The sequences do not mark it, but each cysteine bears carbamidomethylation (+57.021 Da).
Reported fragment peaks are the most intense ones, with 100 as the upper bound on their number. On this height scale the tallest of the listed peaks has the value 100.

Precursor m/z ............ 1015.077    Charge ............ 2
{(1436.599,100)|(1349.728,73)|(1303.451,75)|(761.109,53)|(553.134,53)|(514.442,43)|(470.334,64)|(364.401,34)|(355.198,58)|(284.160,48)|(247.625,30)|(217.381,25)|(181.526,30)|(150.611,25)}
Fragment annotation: 470.334 y(4)+, 284.160 b(3)+ +SPV, 355.198 b(4)+ +A
What it could be:
* SPVAVNIVNYLFQNPILK (about even, 60%)

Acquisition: The sample was sourced from Candida albicans. Sample conditions: strain: T0; genotype: wild type; material: cells; medium: YPD; time: exponential phase (OD 1.0-1.5). The proteins were cleaved with trypsin. The measurements were made on Q Exactive.